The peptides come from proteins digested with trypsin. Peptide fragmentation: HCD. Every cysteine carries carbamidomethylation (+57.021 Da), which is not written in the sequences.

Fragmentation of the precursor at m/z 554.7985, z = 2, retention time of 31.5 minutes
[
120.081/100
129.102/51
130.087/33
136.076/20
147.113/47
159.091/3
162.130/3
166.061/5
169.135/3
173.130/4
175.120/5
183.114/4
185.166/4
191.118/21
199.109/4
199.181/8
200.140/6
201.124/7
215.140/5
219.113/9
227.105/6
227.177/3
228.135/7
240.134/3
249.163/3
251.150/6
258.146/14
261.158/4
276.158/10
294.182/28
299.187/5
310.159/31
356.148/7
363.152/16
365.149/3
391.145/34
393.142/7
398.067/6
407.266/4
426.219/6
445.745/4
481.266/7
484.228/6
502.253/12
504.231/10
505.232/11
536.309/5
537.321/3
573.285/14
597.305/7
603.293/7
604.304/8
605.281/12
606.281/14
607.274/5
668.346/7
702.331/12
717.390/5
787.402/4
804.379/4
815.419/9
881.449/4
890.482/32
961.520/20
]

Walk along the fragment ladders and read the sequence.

Taking the precursor at m/z 554.7985 with its charge of 2+, we get a neutral mass of 1107.582 Da.

y series read C-terminus first; origin at water plus a proton (19.018):
y1 147.113: +128.095 = K
y2 294.182: +147.069 = F
y3 407.266: +113.084 = L/I
y4 536.309: +129.043 = E
y5 890.482: +354.173 = K(+226.08)
y6 961.520: +71.038 = A
The gap from the last y ion to the whole peptide (MH+) is 147.07, which corresponds to F

The b series goes from the N-terminus, and its starting value is a proton (1.007):
b2 219.113: +218.106 = tentatively A + F, order unknown
b3 573.285: +354.172 = K(+226.08)
b4 702.331: +129.046 = E
b5 815.419: +113.088 = L/I
From the last b ion to the whole peptide (MH+ - H2O): 275.16 = tentatively F + K, order unknown

Matched peptide: FAK(bio)EIFK. Calculated mass: 1107.579 Da. The mass differences alone cannot distinguish L from I.

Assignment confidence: fairly confident
Peak identities:
147.113,y1 +K
294.182,y2 +F
407.266,y3 +I
536.309,y4 +E
890.482,y5 +K(bio)
445.745,y5 2+
961.520,y6 +A
481.266,y6 2+
219.113,b2 +FA
573.285,b3 +K(bio)
702.331,b4 +E
815.419,b5 +I
129.102,y1-H2O
130.087,y1-NH3
191.118,a2
426.219,AK(bio) internal
597.305,K(bio)EI internal
668.346,AK(bio)EI internal
120.081,immonium F